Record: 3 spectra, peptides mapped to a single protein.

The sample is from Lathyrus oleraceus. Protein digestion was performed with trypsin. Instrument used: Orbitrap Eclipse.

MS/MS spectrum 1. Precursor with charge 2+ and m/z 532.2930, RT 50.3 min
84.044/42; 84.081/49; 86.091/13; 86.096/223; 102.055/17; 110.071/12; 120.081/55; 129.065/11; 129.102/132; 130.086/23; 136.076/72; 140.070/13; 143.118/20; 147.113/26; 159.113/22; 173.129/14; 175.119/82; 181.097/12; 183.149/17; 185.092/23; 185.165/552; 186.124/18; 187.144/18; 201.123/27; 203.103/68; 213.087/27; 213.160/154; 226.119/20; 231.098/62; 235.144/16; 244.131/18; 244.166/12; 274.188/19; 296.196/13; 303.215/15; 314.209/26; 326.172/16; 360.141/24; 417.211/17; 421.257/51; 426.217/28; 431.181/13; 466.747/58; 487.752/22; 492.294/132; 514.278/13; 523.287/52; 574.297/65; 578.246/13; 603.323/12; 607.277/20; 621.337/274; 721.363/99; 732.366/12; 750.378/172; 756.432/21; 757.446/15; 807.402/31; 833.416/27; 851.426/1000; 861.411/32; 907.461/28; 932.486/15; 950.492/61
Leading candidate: LVTEEAFVR
ID confidence: firm
Not ruled out: nothing close
Peak assignments:
- y7, 851.426
- a2, 185.165
- y5, 621.337
- imm(L/I), 86.096
- y6, 750.378
- b2, 213.160
- y4, 492.294
- y1, 175.119
- int(TE-CO), 203.103
- int(TE), 231.098
- y8, 950.492
- y8-H2O++, 466.747
- imm(F), 120.081
- precursor-H2O++, 523.287
- y3, 421.257
- imm(E-H2O), 84.044
- y7++, 426.217
- int(VT), 201.123
- y7-H2O, 833.416
- int(TE-H2O), 213.087
- b3, 314.209
- int(TEE), 360.141
- y2, 274.188
- imm(E), 102.055
- y7-H2O++, 417.211
- y8-H2O, 932.486
- int(VT-CO), 173.129
- b3-H2O, 296.196
- y5-H2O, 603.323
- y6-H2O, 732.366

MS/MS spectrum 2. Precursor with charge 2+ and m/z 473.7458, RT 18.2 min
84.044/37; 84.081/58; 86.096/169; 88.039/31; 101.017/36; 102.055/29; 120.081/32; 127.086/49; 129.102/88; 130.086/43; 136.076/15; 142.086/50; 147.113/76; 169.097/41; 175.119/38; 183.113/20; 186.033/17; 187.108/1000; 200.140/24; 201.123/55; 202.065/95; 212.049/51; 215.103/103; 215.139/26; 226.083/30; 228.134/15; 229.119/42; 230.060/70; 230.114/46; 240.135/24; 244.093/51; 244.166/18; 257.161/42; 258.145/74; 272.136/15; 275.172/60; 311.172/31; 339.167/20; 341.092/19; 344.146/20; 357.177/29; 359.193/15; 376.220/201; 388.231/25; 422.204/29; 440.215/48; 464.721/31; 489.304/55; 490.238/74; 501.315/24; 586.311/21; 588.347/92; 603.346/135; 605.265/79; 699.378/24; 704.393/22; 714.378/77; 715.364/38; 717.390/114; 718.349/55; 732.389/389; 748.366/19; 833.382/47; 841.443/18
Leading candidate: DVENITQK
ID confidence: firm
Not ruled out: nothing close
Peak assignments:
- a2, 187.108
- y6, 732.389
- y3, 376.220
- imm(L/I), 86.096
- y5, 603.346
- b2, 215.103
- y1-H2O, 129.102
- y6-H2O, 714.378
- y1, 147.113
- y2-NH3, 258.145
- y2, 275.172
- imm(K-NH3), 84.081
- y4, 489.304
- int(VE-CO), 201.123
- int(EN), 244.093
- int(TQ), 230.114
- y1-NH3, 130.086
- int(VE), 229.119
- y2-H2O, 257.161
- y6-NH3, 715.364
- imm(E-H2O), 84.044
- a1, 88.039
- int(EN-H2O), 226.083
- int(ENI), 357.177
- imm(E), 102.055
- int(IT), 215.139
- int(NI-CO), 200.140
- b3, 344.146
- int(ENI-H2O), 339.167
- int(NI), 228.134
- y3-NH3, 359.193

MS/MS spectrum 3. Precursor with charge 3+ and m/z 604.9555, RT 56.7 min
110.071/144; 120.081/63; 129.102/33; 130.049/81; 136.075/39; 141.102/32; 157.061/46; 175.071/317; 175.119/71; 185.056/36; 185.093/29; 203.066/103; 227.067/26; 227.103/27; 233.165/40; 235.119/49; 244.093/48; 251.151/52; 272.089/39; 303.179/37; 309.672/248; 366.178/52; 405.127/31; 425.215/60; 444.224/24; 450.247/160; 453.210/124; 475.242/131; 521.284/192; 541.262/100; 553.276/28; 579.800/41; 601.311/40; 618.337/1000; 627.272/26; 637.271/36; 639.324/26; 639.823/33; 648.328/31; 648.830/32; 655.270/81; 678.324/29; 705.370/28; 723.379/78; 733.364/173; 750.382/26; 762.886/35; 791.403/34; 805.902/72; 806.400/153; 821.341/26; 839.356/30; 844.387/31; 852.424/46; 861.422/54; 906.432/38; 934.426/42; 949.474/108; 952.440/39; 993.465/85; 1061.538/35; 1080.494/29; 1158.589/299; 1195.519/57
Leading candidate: DSSDIHPSLQDPAFQR
ID confidence: firm
Not ruled out: nothing close
Peak assignments:
- y5, 618.337
- a2, 175.071
- y10, 1158.589
- y5++, 309.672
- y4, 521.284
- y6, 733.364
- y3, 450.247
- imm(H), 110.071
- int(SDIH), 453.210
- b2, 203.066
- int(PSLQD), 541.262
- b6, 655.270
- y14++, 805.902
- y1, 175.119
- imm(F), 120.081
- b11, 1195.519
- y7, 861.422
- int(DIH), 366.178
- int(IH), 251.151
- int(HP), 235.119
- int(QD), 244.093
- b9-H2O, 934.426
- y10++, 579.800
- y5-NH3, 601.311
- b9, 952.440
- b3-H2O, 272.089
- y2, 303.179
- b2-H2O, 185.056
- y9, 1061.538
- y11-H2O++ isotope, 639.823
- y11++ isotope, 648.830
- b4, 405.127
- y11++, 648.328
- b8, 839.356
- b10, 1080.494
- int(PS), 185.093
- y11-H2O++, 639.324
- a6, 627.272
- b8-H2O, 821.341
- int(PAFQ), 444.224

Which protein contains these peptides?
Uncharacterized protein (KIW84_015818, A0A9D5H117, Pisum sativum).

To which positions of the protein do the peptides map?
DSSDIHPSLQDPAFQR (167-182), LVTEEAFVR (212-220), DVENITQK (687-694).

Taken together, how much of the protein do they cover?
33 of 810 residues covered (4%).